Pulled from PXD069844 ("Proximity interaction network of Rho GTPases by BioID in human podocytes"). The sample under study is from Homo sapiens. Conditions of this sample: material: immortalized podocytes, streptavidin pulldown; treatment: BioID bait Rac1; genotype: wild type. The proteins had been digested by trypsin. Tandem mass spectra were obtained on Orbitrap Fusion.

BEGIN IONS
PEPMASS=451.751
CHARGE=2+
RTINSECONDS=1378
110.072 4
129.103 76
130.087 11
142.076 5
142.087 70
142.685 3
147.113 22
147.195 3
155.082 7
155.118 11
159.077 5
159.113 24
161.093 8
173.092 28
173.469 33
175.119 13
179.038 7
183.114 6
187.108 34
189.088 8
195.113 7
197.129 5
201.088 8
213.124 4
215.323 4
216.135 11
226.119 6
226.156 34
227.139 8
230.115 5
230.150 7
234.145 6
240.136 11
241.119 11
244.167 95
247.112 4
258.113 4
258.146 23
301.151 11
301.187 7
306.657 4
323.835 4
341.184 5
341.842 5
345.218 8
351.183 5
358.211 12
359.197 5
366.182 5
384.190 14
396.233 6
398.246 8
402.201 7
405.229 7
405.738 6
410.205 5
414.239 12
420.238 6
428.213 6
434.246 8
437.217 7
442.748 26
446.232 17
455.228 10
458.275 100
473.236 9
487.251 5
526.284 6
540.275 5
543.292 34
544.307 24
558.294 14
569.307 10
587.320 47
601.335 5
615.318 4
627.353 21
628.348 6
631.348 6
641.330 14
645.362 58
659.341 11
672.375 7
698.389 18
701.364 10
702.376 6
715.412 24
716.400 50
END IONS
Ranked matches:
* K[+58.0055]ATGAATPK, probability 75%
Neutral mass: 901.487 Da
Fragment assignments:
129.103 y1-H2O
130.087 y1-NH3
147.113 y1
159.113 a1
226.156 y2-H2O
227.139 y2-NH3
230.115 ATG internal
230.150 a2
240.136 b2-H2O
241.119 b2-NH3
244.167 y2
258.146 b2
301.151 ATGA internal
341.184 b3-H2O
345.218 y3
359.197 b3
398.246 y4-H2O
442.748 precursor-H2O++
487.251 b5
540.275 b6-H2O
544.307 y6
558.294 b6
627.353 y7-H2O
631.348 a7
641.330 b7-H2O
645.362 y7
659.341 b7
698.389 y8-H2O
716.400 y8